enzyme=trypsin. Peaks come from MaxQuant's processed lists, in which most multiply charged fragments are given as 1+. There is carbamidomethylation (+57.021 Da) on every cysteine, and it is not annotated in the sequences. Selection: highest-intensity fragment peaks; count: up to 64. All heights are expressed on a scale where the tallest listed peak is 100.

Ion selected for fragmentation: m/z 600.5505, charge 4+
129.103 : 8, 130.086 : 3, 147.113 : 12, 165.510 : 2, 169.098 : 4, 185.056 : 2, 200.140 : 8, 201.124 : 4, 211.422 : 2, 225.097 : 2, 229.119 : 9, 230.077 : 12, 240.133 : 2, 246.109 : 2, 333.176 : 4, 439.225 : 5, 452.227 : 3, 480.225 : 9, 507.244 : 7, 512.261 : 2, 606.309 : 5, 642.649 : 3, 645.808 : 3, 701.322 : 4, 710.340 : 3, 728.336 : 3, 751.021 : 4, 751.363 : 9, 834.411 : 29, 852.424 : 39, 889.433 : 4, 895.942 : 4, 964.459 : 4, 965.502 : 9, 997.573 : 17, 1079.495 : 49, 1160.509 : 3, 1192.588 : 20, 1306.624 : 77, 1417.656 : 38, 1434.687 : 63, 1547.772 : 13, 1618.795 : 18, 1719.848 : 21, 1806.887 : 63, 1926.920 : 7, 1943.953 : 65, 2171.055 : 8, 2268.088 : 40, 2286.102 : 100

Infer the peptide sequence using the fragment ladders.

The precursor ion at m/z 600.5505 carries charge 4+, so its neutral mass is 2398.173 Da.

y series, C-terminal end first, starting from the mass of water plus a proton (19.018):
y1 147.113: +128.095 = K
y(n) 333.176: +186.063 = a gap consistent with W, or A + D, or E + G
y(n) 507.244: +174.068 = a gap consistent with S + S
y(n) 606.309: +99.065 = V
y(n) 1079.495: +473.186 = a stretch of undetermined residues
y(n) 1192.588: +113.093 = L/I
y(n) 1306.624: +114.036 = N
y(n) 1434.687: +128.063 = Q
y(n) 1547.772: +113.085 = L/I
y(n) 1618.795: +71.023 = A
y(n) 1719.848: +101.053 = T
y(n) 1806.887: +87.039 = S
y(n) 1943.953: +137.066 = H
y(n) 2286.102: +342.149 = a stretch of undetermined residues
End of the y ladder to MH+: 113.08 = L/I

b series, N-terminal end first, starting from the mass of a proton (1.007):
b2 229.119: +228.112 = a gap consistent with D + L/I, or E + V, or M + P
b(n) 852.424: +623.305 = a stretch of undetermined residues
b(n) 965.502: +113.078 = L/I

Joining the ladders at b 229.119 and y 2286.102: 115.03 = D
Joining the ladders at b 229.119 and y 1943.953: 227.12 = a gap consistent with L/I + N, or Q + V

Combined: LD{227.12}HSTALQNL{473.186}V{174.068}{186.063}K. These steps give only the mass of each gap. I and L are not distinguished.

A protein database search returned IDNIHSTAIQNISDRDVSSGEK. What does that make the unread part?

The gap of 227.12 is NI, calculated 227.127.
The gap of 473.186 is SDRD, calculated 473.187.
The gap of 174.068 is SS, calculated 174.064.
The gap of 186.063 is GE, calculated 186.064.
Whole peptide: calculated 2398.172 Da, measured 2398.173.

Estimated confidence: confident, 99%
Fragment ions: 2286.102 -> y_21, 1306.624 -> y_12, 1943.953 -> y_18, 1434.687 -> y_13, 1806.887 -> y_17, 1079.495 -> y_10, 2268.088 -> y_21-18, 852.424 -> b_8, 1417.656 -> y_13-17, 834.411 -> b_8-18, 1719.848 -> y_16, 1192.588 -> y_11, 1618.795 -> y_15, 1547.772 -> y_14, 147.113 -> y_1, 230.077 -> int(DN), 965.502 -> b_9, 229.119 -> b_2, 2171.055 -> y_20, 129.103 -> y_1-18, 507.244 -> y_5, 1926.920 -> y_18-17, 439.225 -> y_8^2+, 606.309 -> y_6, 201.124 -> a_2, 333.176 -> y_3, 452.227 -> int(NIHS), 130.086 -> y_1-17, 225.097 -> int(HS)